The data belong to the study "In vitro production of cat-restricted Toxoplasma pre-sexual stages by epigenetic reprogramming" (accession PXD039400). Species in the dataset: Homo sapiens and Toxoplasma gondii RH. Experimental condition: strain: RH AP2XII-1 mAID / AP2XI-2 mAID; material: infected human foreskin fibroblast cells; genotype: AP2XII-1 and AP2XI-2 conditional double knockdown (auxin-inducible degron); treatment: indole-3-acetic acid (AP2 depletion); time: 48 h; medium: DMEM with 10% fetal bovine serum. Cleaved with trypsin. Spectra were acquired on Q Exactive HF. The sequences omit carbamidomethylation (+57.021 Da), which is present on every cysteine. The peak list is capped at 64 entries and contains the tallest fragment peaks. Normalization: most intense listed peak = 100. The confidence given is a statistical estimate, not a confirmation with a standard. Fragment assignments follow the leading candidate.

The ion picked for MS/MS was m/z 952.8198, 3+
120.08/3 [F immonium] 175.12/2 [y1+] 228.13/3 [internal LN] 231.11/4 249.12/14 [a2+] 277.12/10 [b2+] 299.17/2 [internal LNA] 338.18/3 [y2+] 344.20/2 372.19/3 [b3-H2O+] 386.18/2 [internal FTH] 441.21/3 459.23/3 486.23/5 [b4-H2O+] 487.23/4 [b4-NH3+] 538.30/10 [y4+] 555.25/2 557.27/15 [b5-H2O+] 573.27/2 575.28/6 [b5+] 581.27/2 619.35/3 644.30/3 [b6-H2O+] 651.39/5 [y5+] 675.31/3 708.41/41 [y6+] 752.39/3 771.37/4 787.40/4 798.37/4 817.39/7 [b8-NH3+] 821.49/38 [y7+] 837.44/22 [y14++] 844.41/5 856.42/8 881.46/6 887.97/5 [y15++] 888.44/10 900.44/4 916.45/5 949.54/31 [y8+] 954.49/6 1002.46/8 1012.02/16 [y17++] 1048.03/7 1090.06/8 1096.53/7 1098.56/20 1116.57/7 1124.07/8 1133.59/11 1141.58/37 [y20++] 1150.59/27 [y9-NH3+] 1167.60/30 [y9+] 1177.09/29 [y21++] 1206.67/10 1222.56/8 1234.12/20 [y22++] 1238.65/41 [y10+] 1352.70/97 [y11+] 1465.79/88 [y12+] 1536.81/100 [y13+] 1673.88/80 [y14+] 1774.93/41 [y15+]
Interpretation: EFLNASTATFTHALNAW(diox)QLGLSIYR
Probability correct: 0.90
Modified residues: dioxidation on W17; Molecular formula: C130H194N34O39; Mass error: +4.7 ppm; Matched intensity: 83%; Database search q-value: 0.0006; Neutral mass: 2855.438 Da